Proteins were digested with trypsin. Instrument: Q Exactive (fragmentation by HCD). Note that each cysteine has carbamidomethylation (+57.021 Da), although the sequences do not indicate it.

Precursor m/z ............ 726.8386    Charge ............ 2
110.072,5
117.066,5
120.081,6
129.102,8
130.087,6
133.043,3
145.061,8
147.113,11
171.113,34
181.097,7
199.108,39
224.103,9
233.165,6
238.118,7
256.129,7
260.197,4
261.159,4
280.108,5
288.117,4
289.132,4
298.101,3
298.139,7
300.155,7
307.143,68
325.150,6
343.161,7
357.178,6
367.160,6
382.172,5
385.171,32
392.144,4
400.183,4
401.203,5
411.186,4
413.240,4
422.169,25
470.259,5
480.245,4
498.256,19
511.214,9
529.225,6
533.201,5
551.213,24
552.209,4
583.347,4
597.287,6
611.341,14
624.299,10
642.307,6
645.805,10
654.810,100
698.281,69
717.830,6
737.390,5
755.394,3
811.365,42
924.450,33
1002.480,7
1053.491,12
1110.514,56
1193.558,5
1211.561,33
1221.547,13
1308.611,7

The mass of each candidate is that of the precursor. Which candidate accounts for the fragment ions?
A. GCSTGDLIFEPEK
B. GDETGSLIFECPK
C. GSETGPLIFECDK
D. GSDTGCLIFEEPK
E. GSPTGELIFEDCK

E, which is GSPTGELIFEDCK. Tally of matched b and y ions: 1 for A, 1 for B, 12 for C, 5 for D and 18 for E.

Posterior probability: 99%
Peaks accounted for: a2 117.066; Imm-F 120.081; y1-H2O 129.102; y1-NH3 130.087; Imm-C(cam) 133.043; b2 145.061; y1 147.113; internal PT-CO 171.113; internal PT-H2O 181.097; internal PT 199.108; b3-H2O 224.103; internal IF-CO 233.165; internal PTG-H2O 238.118; internal PTG 256.129; internal IF 261.159; internal TGE 288.117; y2-H2O 289.132; internal GEL 300.155; y2 307.143; b4-H2O 325.150; b4 343.161; b5-H2O 382.172; internal PTGE 385.171; internal FED 392.144; b5 400.183; internal TGEL 401.203; internal GELI 413.240; y3 422.169; internal PTGEL 498.256; b6-H2O 511.214; b6 529.225; y4-H2O 533.201; y4 551.213; internal PTGELI 611.341; b7-H2O 624.299; b7 642.307; y11-H2O^2+ 645.805; y11^2+ 654.810; y5 698.281; precursor-H2O^2+ 717.830; b8-H2O 737.390; b8 755.394; y6 811.365; y7 924.450; y8 1053.491; y9 1110.514; y10-H2O 1193.558; y10 1211.561; y11 1308.611